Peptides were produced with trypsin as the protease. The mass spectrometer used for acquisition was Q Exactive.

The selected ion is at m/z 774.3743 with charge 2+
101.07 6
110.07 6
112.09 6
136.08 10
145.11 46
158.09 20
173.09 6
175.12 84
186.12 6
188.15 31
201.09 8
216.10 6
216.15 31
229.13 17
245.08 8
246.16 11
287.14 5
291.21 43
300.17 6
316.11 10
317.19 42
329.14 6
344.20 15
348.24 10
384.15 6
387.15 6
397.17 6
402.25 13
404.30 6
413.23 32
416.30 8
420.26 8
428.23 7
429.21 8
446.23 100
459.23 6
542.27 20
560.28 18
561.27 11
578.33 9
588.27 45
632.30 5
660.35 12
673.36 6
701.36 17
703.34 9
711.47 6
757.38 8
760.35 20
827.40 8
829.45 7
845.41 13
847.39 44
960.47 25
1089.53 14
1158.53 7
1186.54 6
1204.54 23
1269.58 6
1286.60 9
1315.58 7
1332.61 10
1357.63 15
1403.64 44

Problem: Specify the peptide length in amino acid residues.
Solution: Length: 14 residues.

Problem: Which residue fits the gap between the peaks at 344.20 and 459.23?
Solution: Observed 115.03, residue mass 115.03, matched to serine (S) with formylation.

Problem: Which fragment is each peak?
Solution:
immonium Q	101.07
immonium R-NH3	112.09
intact tag	145.11
y1-NH3	158.09
internal EA-CO	173.09
y1	175.12
a1	188.15
internal EA	201.09
internal SGA	216.10
b1	216.15
y2-NH3	229.13
internal S[Formyl]E	245.08
y2	246.16
internal SGAA	287.14
y3-NH3	300.17
internal ADE	316.11
y3	317.19
b2	344.20
internal AADE	387.15
y4-H2O	428.23
y4-NH3	429.21
y4	446.23
b3	459.23
a4	560.28
y5	561.27
b4	588.27
y6	632.30
a5	673.36
b5	701.36
y7	703.34
y8	760.35
b7-H2O	827.40
b7	845.41
y9	847.39
y10	960.47
y11	1089.53
y12-H2O	1186.54
y12	1204.54
y13-NH3	1315.58
y13	1332.61

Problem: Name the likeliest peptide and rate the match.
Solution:
1) [iTRAQ4plex]-AQS[Formyl]ELSGAADEAAR (90%)

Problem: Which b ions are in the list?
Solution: b1, b2, b3, b4, b5 and b7.